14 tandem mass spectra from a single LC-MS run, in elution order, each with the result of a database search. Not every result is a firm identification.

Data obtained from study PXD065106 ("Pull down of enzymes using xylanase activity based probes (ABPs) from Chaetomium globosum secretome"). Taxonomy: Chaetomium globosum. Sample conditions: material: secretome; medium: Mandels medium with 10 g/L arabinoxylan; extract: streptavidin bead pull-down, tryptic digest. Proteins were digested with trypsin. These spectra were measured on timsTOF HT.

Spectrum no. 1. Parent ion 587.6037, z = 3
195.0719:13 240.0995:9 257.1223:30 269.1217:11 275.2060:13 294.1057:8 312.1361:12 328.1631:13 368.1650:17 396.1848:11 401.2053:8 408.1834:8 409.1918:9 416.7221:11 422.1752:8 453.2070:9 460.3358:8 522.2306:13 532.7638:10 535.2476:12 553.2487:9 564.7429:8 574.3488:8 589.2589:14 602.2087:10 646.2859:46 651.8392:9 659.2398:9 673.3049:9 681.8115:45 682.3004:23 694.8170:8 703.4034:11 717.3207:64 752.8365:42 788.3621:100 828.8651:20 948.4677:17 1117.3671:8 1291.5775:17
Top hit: NAAAAAGGDDDEEDALKK
Match confidence: secure, 99%
Organism: Chaetomium globosum; Neutral mass: 1759.789 Da; Residues whose order the peaks leave open: N1-A2, D14-L16
Fragment matches:
195.0719 13 ?
240.0995 9 b3-NH3
257.1223 30 b3
269.1217 11 ?
275.2060 13 y2
294.1057 8 ?
312.1361 12 ?
328.1631 13 b4
368.1650 17 ?
396.1848 11 ?
401.2053 8 ?
408.1834 8 ?
409.1918 9 ?
416.7221 11 y7++
422.1752 8 ?
453.2070 9 b6-NH3
460.3358 8 ?
522.2306 13 ?
532.7638 10 ?
535.2476 12 ?
553.2487 9 ?
564.7429 8 ?
574.3488 8 y5
589.2589 14 y10++
602.2087 10 ?
646.2859 46 y12++
651.8392 9 ?
659.2398 9 ?
673.3049 9 ?
681.8115 45 y13++
682.3004 23 ?
694.8170 8 ?
703.4034 11 y6
717.3207 64 y14++
752.8365 42 y15++
788.3621 100 y16++
828.8651 20 ?
948.4677 17 ?
1117.3671 8 ?
1291.5775 17 y12

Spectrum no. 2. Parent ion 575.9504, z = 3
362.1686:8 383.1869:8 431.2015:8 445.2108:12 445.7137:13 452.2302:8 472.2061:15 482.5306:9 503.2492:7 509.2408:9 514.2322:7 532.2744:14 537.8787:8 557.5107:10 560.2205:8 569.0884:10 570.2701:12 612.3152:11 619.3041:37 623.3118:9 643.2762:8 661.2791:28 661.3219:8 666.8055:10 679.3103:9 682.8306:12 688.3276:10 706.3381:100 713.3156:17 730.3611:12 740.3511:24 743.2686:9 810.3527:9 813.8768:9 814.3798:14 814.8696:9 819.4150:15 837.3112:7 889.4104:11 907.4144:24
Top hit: VFDKDGSGTISSDELR
Match confidence: probable, 90%
Organism: Chaetomium globosum; Neutral mass: 1724.829 Da; Residues whose order the peaks leave open: K4-T9, D13-R16
Fragment matches:
362.1686 8 b3
383.1869 8 ?
431.2015 8 ?
445.2108 12 b9-H2O++
445.7137 13 b9-H2O++ iso1
452.2302 8 y8-NH3++
472.2061 15 ?
482.5306 9 ?
503.2492 7 ?
509.2408 9 ?
514.2322 7 ?
532.2744 14 y4
537.8787 8 ?
557.5107 10 ?
560.2205 8 ?
569.0884 10 ?
570.2701 12 parent-NH3+++
612.3152 11 ?
619.3041 37 y5
623.3118 9 ?
643.2762 8 ?
661.2791 28 ?
661.3219 8 ?
666.8055 10 ?
679.3103 9 ?
682.8306 12 y13++
688.3276 10 y6-H2O
706.3381 100 y6
713.3156 17 ?
730.3611 12 ?
740.3511 24 y14++
743.2686 9 ?
810.3527 9 ?
813.8768 9 y15++
814.3798 14 y15++ iso1
814.8696 9 ?
819.4150 15 y7
837.3112 7 ?
889.4104 11 b9-H2O
907.4144 24 b9

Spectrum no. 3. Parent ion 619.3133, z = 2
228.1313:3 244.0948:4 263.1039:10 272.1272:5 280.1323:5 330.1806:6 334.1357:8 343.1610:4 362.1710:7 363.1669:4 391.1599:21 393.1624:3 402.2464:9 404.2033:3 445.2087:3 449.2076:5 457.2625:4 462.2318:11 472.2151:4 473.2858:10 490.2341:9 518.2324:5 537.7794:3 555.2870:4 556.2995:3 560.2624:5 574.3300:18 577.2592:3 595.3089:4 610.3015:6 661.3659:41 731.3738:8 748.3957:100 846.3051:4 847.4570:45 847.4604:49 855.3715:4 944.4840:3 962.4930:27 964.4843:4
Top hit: GAFDVSSTANIR
Match confidence: secure, 99%
Organism: Chaetomium globosum; Neutral mass: 1236.612 Da; Residues whose order the peaks leave open: G1-A2, N10-R12
Fragment matches:
228.1313 3 ?
244.0948 4 ?
263.1039 10 int FD
272.1272 5 ?
280.1323 5 ?
330.1806 6 ?
334.1357 8 ?
343.1610 4 ?
362.1710 7 int FDV
363.1669 4 a4
391.1599 21 b4
393.1624 3 ?
402.2464 9 y3
404.2033 3 ?
445.2087 3 ?
449.2076 5 ?
457.2625 4 ?
462.2318 11 a5
472.2151 4 b5-H2O
473.2858 10 y4
490.2341 9 b5
518.2324 5 ?
537.7794 3 ?
555.2870 4 y10++
556.2995 3 ?
560.2624 5 ?
574.3300 18 y5
577.2592 3 b6
595.3089 4 ?
610.3015 6 parent-H2O++
661.3659 41 y6
731.3738 8 y7-NH3
748.3957 100 y7
846.3051 4 ?
847.4570 45 ?
847.4604 49 y8
855.3715 4 ?
944.4840 3 y9-H2O
962.4930 27 y9
964.4843 4 ?

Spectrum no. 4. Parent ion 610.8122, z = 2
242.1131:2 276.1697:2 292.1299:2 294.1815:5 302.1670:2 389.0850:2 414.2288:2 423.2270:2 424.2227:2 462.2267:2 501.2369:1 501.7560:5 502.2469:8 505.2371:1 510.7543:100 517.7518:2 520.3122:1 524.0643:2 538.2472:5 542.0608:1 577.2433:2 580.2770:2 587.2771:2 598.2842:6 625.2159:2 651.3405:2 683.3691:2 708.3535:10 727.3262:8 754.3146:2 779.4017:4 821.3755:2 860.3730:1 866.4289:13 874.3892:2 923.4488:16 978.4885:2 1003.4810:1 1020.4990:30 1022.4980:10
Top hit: TVPGSAGLDEFK
Match confidence: secure, 99%
Organism: Chaetomium globosum; Neutral mass: 1219.610 Da; Residues whose order the peaks leave open: T1-V2, F11-K12
Fragment matches:
242.1131 2 int PGS
276.1697 2 y2-H2O
292.1299 2 ?
294.1815 5 y2
302.1670 2 ?
389.0850 2 ?
414.2288 2 ?
423.2270 2 y3
424.2227 2 b5-H2O
462.2267 2 y9++
501.2369 1 ?
501.7560 5 y10-H2O++
502.2469 8 y10-NH3++
505.2371 1 ?
510.7543 100 y10++
517.7518 2 ?
520.3122 1 ?
524.0643 2 ?
538.2472 5 y4
542.0608 1 ?
577.2433 2 ?
580.2770 2 ?
587.2771 2 ?
598.2842 6 ?
625.2159 2 ?
651.3405 2 y5
683.3691 2 b8
708.3535 10 y6
727.3262 8 ?
754.3146 2 ?
779.4017 4 y7
821.3755 2 ?
860.3730 1 ?
866.4289 13 y8
874.3892 2 ?
923.4488 16 y9
978.4885 2 ?
1003.4810 1 y10-NH3
1020.4990 30 y10
1022.4980 10 ?

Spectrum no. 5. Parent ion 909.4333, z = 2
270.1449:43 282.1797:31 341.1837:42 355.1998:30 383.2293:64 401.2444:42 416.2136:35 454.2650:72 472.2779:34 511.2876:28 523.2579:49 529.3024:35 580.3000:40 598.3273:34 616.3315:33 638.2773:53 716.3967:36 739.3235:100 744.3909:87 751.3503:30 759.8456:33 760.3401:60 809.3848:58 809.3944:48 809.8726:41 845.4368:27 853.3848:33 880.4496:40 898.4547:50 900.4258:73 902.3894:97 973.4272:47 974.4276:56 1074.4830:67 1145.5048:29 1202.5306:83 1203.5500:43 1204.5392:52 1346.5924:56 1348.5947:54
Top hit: ISVTAGSGATAYTDDFNK
Match confidence: secure, 99%
Organism: Chaetomium globosum; Neutral mass: 1816.852 Da; Residues whose order the peaks leave open: I1-S2, D15-K18
Fragment matches:
270.1449 43 ?
282.1797 31 b3-H2O
341.1837 42 ?
355.1998 30 ?
383.2293 64 b4-H2O
401.2444 42 b4
416.2136 35 ?
454.2650 72 b5-H2O
472.2779 34 b5
511.2876 28 b6-H2O
523.2579 49 y4
529.3024 35 b6
580.3000 40 ?
598.3273 34 b7-H2O
616.3315 33 b7
638.2773 53 y5
716.3967 36 a9
739.3235 100 y6
744.3909 87 b9
751.3503 30 ?
759.8456 33 y15++
760.3401 60 ?
809.3848 58 y16++
809.3944 48 ?
809.8726 41 ?
845.4368 27 b10
853.3848 33 ?
880.4496 40 ?
898.4547 50 b11-H2O
900.4258 73 parent-H2O++
902.3894 97 y7
973.4272 47 y8
974.4276 56 y8 iso1
1074.4830 67 y9
1145.5048 29 y10
1202.5306 83 y11
1203.5500 43 ?
1204.5392 52 ?
1346.5924 56 y13
1348.5947 54 ?

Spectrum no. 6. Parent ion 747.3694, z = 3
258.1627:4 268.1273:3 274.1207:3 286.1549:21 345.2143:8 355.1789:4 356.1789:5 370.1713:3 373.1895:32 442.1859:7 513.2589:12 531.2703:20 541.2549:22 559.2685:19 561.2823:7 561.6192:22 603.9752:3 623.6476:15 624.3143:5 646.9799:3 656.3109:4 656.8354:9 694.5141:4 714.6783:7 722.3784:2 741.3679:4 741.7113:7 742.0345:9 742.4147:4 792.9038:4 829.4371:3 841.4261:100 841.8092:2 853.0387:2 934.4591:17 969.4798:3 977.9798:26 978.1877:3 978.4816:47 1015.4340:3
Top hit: VWSWPSGGAPADVTSGKPDPTK
Match confidence: probable, 90%
Organism: Chaetomium globosum; Neutral mass: 2239.086 Da; Residues whose order the peaks leave open: V1-W2, S6-A9, P10-T14, G16-D19, P20-K22
Fragment matches:
258.1627 4 a2
268.1273 3 ?
274.1207 3 int WS
286.1549 21 b2
345.2143 8 y3
355.1789 4 b3-H2O
356.1789 5 ?
370.1713 3 int PSGGA
373.1895 32 b3
442.1859 7 ?
513.2589 12 ?
531.2703 20 a4
541.2549 22 b4-H2O
559.2685 19 b4
561.2823 7 ?
561.6192 22 ?
603.9752 3 ?
623.6476 15 ?
624.3143 5 ?
646.9799 3 ?
656.3109 4 b5
656.8354 9 y13++
694.5141 4 ?
714.6783 7 ?
722.3784 2 ?
741.3679 4 parent-H2O+++
741.7113 7 ?
742.0345 9 ?
742.4147 4 y7
792.9038 4 y17++
829.4371 3 y8
841.4261 100 y18++
841.8092 2 ?
853.0387 2 ?
934.4591 17 y19++
969.4798 3 y20-NH3++
977.9798 26 y20++
978.1877 3 ?
978.4816 47 y20++ iso1
1015.4340 3 ?

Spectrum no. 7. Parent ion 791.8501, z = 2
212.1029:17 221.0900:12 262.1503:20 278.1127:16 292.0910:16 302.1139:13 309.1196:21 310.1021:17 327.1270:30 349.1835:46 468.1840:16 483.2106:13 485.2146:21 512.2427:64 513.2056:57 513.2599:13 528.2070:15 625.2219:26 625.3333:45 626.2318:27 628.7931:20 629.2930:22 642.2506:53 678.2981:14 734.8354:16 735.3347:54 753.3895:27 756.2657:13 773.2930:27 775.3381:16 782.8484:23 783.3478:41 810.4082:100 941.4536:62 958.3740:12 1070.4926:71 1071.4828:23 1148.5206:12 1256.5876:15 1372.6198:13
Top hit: NPDWEMGQIYSSR
Match confidence: secure, 99%
Organism: Chaetomium globosum; Neutral mass: 1581.686 Da; Residues whose order the peaks leave open: S12-R13
Fragment matches:
212.1029 17 b2
221.0900 12 ?
262.1503 20 y2
278.1127 16 ?
292.0910 16 ?
302.1139 13 int DW
309.1196 21 b3-H2O
310.1021 17 b3-NH3
327.1270 30 b3
349.1835 46 y3
468.1840 16 ?
483.2106 13 ?
485.2146 21 a4
512.2427 64 y4
513.2056 57 b4
513.2599 13 ?
528.2070 15 int PDWE
625.2219 26 b5-NH3
625.3333 45 y5
626.2318 27 ?
628.7931 20 y10++
629.2930 22 y10++ iso1
642.2506 53 b5
678.2981 14 ?
734.8354 16 y12++
735.3347 54 ?
753.3895 27 y6
756.2657 13 b6-NH3
773.2930 27 b6
775.3381 16 ?
782.8484 23 parent-H2O++
783.3478 41 parent-NH3++
810.4082 100 y7
941.4536 62 y8
958.3740 12 b8
1070.4926 71 y9
1071.4828 23 ?
1148.5206 12 ?
1256.5876 15 y10
1372.6198 13 ?

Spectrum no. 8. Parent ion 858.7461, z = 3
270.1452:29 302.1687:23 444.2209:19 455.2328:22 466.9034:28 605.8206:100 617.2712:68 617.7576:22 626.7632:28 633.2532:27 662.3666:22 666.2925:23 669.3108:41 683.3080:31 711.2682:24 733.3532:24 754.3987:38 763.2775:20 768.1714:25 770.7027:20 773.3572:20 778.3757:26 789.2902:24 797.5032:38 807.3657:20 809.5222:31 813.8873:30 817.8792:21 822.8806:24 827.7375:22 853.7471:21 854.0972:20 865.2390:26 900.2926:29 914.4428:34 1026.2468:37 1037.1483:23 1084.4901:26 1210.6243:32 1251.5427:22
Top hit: LQSGENHDADPSLPTVPEHDLFR
Match confidence: uncertain, 60%
Neutral mass: 2573.216 Da
Fragment matches:
270.1452 29 ?
302.1687 23 ?
444.2209 19 ?
455.2328 22 ?
466.9034 28 ?
605.8206 100 y10++
617.2712 68 b12-H2O++
617.7576 22 b12-NH3++
626.7632 28 ?
633.2532 27 ?
662.3666 22 y11++
666.2925 23 ?
669.3108 41 ?
683.3080 31 ?
711.2682 24 ?
733.3532 24 ?
754.3987 38 y13++
763.2775 20 ?
768.1714 25 ?
770.7027 20 ?
773.3572 20 b15-NH3++
778.3757 26 y21+++
789.2902 24 ?
797.5032 38 ?
807.3657 20 ?
809.5222 31 ?
813.8873 30 ?
817.8792 21 ?
822.8806 24 b16-NH3++
827.7375 22 ?
853.7471 21 ?
854.0972 20 ?
865.2390 26 ?
900.2926 29 ?
914.4428 34 ?
1026.2468 37 ?
1037.1483 23 ?
1084.4901 26 ?
1210.6243 32 y10
1251.5427 22 b12

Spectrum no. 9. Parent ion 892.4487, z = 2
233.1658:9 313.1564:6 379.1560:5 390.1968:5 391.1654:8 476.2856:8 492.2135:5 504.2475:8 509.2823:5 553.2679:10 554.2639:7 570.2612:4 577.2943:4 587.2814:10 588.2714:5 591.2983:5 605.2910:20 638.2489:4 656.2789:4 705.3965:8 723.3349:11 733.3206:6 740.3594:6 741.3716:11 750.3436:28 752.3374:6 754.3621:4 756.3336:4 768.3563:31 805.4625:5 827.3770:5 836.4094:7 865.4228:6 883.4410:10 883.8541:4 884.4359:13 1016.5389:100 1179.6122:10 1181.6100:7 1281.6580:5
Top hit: LFENTYPNTLDTTVR
Match confidence: secure, 99%
Organism: Chaetomium globosum; Neutral mass: 1782.883 Da; Residues whose order the peaks leave open: L1-E3, N8-L10, T12-R15
Fragment matches:
233.1658 9 a2
313.1564 6 ?
379.1560 5 ?
390.1968 5 b3
391.1654 8 ?
476.2856 8 y4
492.2135 5 int FENT
504.2475 8 b4
509.2823 5 ?
553.2679 10 ?
554.2639 7 ?
570.2612 4 ?
577.2943 4 ?
587.2814 10 b5-H2O
588.2714 5 b5-NH3
591.2983 5 y5
605.2910 20 b5
638.2489 4 ?
656.2789 4 ?
705.3965 8 ?
723.3349 11 ?
733.3206 6 ?
740.3594 6 a6
741.3716 11 ?
750.3436 28 b6-H2O
752.3374 6 ?
754.3621 4 ?
756.3336 4 ?
768.3563 31 b6
805.4625 5 ?
827.3770 5 y14-NH3++
836.4094 7 ?
865.4228 6 b7
883.4410 10 parent-H2O++
883.8541 4 ?
884.4359 13 ?
1016.5389 100 y9
1179.6122 10 y10
1181.6100 7 ?
1281.6580 5 ?

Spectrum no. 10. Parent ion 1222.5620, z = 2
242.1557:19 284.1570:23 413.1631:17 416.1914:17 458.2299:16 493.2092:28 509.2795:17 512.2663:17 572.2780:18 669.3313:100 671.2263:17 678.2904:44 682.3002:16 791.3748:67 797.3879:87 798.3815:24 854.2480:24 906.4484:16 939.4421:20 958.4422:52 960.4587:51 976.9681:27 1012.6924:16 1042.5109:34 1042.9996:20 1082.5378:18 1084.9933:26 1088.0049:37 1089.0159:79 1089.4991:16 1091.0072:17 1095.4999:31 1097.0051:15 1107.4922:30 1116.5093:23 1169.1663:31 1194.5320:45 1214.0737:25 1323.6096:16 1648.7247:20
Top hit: DVFMGQIQTETAYYQPNPDAR
Match confidence: probable, 90%
Organism: Chaetomium globosum; Neutral mass: 2443.109 Da; Residues whose order the peaks leave open: D1-M4, G5-Q6, Q8-Y13, P18-R21
Fragment matches:
242.1557 19 ?
284.1570 23 ?
413.1631 17 ?
416.1914 17 ?
458.2299 16 y4
493.2092 28 b4
509.2795 17 ?
512.2663 17 ?
572.2780 18 y5
669.3313 100 y6
671.2263 17 ?
678.2904 44 b6
682.3002 16 ?
791.3748 67 b7
797.3879 87 y7
798.3815 24 ?
854.2480 24 ?
906.4484 16 ?
939.4421 20 y16-NH3++
958.4422 52 ?
960.4587 51 y8
976.9681 27 ?
1012.6924 16 ?
1042.5109 34 ?
1042.9996 20 ?
1082.5378 18 ?
1084.9933 26 ?
1088.0049 37 ?
1089.0159 79 ?
1089.4991 16 ?
1091.0072 17 ?
1095.4999 31 ?
1097.0051 15 ?
1107.4922 30 ?
1116.5093 23 ?
1169.1663 31 ?
1194.5320 45 ?
1214.0737 25 ?
1323.6096 16 ?
1648.7247 20 ?

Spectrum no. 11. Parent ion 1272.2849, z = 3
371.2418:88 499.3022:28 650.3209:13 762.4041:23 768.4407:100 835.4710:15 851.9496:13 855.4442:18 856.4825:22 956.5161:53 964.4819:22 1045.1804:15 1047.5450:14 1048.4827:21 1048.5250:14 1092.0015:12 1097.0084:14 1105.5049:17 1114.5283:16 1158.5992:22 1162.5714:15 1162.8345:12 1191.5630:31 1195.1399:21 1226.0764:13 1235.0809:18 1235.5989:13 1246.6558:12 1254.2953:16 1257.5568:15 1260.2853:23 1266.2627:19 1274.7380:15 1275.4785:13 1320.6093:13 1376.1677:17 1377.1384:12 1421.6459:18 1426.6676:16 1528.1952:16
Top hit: SLDGLYLTTTPQSDTDDTSTLGVSTSTTTSPATQPVR
Match confidence: uncertain, 60%
Neutral mass: 3813.833 Da
Fragment matches:
371.2418 88 y3
499.3022 28 y4
650.3209 13 ?
762.4041 23 b7
768.4407 100 y7
835.4710 15 ?
851.9496 13 y17++
855.4442 18 ?
856.4825 22 ?
956.5161 53 y9
964.4819 22 b9
1045.1804 15 ?
1047.5450 14 b10-H2O
1048.4827 21 ?
1048.5250 14 ?
1092.0015 12 ?
1097.0084 14 ?
1105.5049 17 ?
1114.5283 16 ?
1158.5992 22 y11
1162.5714 15 ?
1162.8345 12 ?
1191.5630 31 ?
1195.1399 21 ?
1226.0764 13 ?
1235.0809 18 ?
1235.5989 13 ?
1246.6558 12 ?
1254.2953 16 ?
1257.5568 15 ?
1260.2853 23 ?
1266.2627 19 parent-H2O+++
1274.7380 15 ?
1275.4785 13 ?
1320.6093 13 ?
1376.1677 17 ?
1377.1384 12 ?
1421.6459 18 ?
1426.6676 16 ?
1528.1952 16 ?

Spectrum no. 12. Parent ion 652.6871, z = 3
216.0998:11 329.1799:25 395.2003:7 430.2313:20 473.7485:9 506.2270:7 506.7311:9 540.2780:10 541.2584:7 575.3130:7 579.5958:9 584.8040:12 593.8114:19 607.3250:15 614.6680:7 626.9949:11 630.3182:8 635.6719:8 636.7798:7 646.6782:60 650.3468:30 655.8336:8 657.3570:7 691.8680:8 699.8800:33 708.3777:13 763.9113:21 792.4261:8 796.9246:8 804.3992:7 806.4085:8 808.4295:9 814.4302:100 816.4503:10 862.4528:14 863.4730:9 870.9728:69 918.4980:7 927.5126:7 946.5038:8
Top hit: NTLTQVIQNHVTTMVTR
Match confidence: secure, 99%
Organism: Chaetomium globosum; Neutral mass: 1955.039 Da; Residues whose order the peaks leave open: Q8-H10, T13-R17
Fragment matches:
216.0998 11 b2
329.1799 25 b3
395.2003 7 ?
430.2313 20 b4
473.7485 9 ?
506.2270 7 ?
506.7311 9 ?
540.2780 10 b5-H2O
541.2584 7 b5-NH3
575.3130 7 b10++
579.5958 9 ?
584.8040 12 y10-H2O++
593.8114 19 y10++
607.3250 15 y5
614.6680 7 y16+++
626.9949 11 ?
630.3182 8 ?
635.6719 8 ?
636.7798 7 ?
646.6782 60 parent-H2O+++
650.3468 30 y11++
655.8336 8 ?
657.3570 7 b6
691.8680 8 ?
699.8800 33 y12++
708.3777 13 y6
763.9113 21 y13++
792.4261 8 ?
796.9246 8 ?
804.3992 7 ?
806.4085 8 ?
808.4295 9 ?
814.4302 100 y14++
816.4503 10 ?
862.4528 14 y15-NH3++
863.4730 9 ?
870.9728 69 y15++
918.4980 7 ?
927.5126 7 ?
946.5038 8 ?

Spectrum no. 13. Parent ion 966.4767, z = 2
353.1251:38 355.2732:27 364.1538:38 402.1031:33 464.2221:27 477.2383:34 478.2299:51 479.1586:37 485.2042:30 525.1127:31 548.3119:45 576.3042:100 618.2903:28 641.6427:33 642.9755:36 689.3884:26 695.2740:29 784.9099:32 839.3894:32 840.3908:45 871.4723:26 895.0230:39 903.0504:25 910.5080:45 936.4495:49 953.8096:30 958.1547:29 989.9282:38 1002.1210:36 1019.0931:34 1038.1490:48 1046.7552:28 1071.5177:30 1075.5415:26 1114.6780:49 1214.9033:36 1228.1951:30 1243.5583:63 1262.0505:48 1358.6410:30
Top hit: FTDLVIGM[+15.9949]SIGSEDLYR
Match confidence: probable, 90%
Organism: Chaetomium globosum; Neutral mass: 1930.939 Da; Residues whose order the peaks leave open: F1-D3, G7-I10, G11-R17
Fragment matches:
353.1251 38 ?
355.2732 27 ?
364.1538 38 b3
402.1031 33 ?
464.2221 27 ?
477.2383 34 b4
478.2299 51 ?
479.1586 37 ?
485.2042 30 ?
525.1127 31 ?
548.3119 45 a5
576.3042 100 b5
618.2903 28 ?
641.6427 33 ?
642.9755 36 ?
689.3884 26 b6
695.2740 29 ?
784.9099 32 y14++
839.3894 32 y7
840.3908 45 ?
871.4723 26 ?
895.0230 39 ?
903.0504 25 ?
910.5080 45 ?
936.4495 49 ?
953.8096 30 ?
958.1547 29 ?
989.9282 38 ?
1002.1210 36 ?
1019.0931 34 ?
1038.1490 48 ?
1046.7552 28 ?
1071.5177 30 ?
1075.5415 26 b10-H2O
1114.6780 49 ?
1214.9033 36 ?
1228.1951 30 ?
1243.5583 63 y11
1262.0505 48 ?
1358.6410 30 ?

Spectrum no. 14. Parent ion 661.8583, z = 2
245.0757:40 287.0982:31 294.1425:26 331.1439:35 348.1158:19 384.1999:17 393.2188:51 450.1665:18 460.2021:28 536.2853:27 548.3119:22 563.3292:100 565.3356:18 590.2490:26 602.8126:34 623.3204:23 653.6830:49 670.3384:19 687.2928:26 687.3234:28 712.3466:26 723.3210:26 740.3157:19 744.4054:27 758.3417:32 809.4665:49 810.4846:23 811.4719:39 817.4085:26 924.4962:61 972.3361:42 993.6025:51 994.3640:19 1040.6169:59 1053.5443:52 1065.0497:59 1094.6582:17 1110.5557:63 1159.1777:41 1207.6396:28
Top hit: VLGEDFVGIAFR
Match confidence: secure, 99%
Organism: Chaetomium globosum; Neutral mass: 1321.702 Da; Residues whose order the peaks leave open: V1-L2, F6-V7, I9-R12
Fragment matches:
245.0757 40 ?
287.0982 31 ?
294.1425 26 ?
331.1439 35 ?
348.1158 19 ?
384.1999 17 ?
393.2188 51 ?
450.1665 18 ?
460.2021 28 ?
536.2853 27 ?
548.3119 22 ?
563.3292 100 y5
565.3356 18 ?
590.2490 26 ?
602.8126 34 ?
623.3204 23 ?
653.6830 49 ?
670.3384 19 ?
687.2928 26 ?
687.3234 28 ?
712.3466 26 ?
723.3210 26 ?
740.3157 19 ?
744.4054 27 ?
758.3417 32 ?
809.4665 49 y7
810.4846 23 ?
811.4719 39 ?
817.4085 26 b8
924.4962 61 y8
972.3361 42 ?
993.6025 51 ?
994.3640 19 ?
1040.6169 59 ?
1053.5443 52 y9
1065.0497 59 ?
1094.6582 17 ?
1110.5557 63 y10
1159.1777 41 ?
1207.6396 28 ?